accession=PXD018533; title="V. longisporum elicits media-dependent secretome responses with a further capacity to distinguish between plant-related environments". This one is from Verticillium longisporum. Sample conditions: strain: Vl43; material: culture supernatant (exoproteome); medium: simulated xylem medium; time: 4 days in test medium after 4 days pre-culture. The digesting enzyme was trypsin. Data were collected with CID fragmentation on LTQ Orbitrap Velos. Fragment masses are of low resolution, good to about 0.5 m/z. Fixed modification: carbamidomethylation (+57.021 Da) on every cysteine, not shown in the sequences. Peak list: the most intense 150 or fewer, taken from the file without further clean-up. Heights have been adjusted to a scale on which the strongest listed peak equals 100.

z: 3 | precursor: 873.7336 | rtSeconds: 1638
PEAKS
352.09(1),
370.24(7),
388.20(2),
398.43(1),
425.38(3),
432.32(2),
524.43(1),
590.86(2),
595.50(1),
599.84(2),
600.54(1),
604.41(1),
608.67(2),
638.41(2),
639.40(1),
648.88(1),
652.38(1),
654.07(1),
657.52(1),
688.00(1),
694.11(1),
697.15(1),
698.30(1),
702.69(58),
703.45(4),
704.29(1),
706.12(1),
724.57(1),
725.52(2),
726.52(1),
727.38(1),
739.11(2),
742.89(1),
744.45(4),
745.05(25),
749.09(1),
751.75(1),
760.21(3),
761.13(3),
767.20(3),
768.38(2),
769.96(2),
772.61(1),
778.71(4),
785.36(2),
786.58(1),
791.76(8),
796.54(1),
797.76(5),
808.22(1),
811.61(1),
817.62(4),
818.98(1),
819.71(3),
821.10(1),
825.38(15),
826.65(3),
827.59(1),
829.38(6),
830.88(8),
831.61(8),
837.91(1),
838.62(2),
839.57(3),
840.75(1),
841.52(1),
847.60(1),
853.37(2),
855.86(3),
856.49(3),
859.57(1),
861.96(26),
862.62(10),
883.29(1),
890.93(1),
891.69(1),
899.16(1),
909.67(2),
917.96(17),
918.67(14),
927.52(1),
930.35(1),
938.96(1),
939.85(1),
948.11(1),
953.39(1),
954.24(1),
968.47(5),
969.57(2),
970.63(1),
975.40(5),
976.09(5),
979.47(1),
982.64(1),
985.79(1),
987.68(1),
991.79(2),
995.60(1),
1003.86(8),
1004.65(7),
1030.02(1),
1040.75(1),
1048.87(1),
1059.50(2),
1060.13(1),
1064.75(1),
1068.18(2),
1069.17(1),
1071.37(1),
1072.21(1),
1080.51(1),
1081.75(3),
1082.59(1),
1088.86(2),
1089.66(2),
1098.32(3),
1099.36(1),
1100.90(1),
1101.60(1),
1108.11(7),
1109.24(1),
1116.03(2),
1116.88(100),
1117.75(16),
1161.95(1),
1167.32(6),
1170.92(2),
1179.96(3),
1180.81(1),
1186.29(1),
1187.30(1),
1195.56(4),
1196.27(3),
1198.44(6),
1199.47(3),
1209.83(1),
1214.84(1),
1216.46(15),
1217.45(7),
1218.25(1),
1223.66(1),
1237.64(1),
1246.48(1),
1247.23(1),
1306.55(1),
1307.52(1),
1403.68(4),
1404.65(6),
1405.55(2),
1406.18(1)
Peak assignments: 425.38: y3; 839.57: y7; 968.47: y8; 1403.68: y12; 702.69: y12++; 917.96: y15++; 975.40: y16++; 1003.86: y17++; 1068.18: y18++; 1116.88: y19++; 745.05: y19+++; 1167.32: y20++; 1195.56: y21++; 388.20: b5; 1216.46: b12; 826.65: b16++; 370.24: b5-H2O; 825.38: y22-H2O+++ or y22-NH3+++; 840.75: y7 M+1; 969.57: y8 M+1; 1217.45: b12 M+1
Candidate: GATGTPQGDCRDPPQLENSNVYSR [0.99]
Modified residues: only the fixed ones | Molecular formula: C106H167N35O41S | Precursor error: +0.4 ppm | Share of listed intensity explained: 51% | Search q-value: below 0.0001 | Measured neutral mass: 2618.179 Da | Residues whose order the peaks leave open: G1-T3, C10-D12, P13-L16, N18-V21, Y22-R24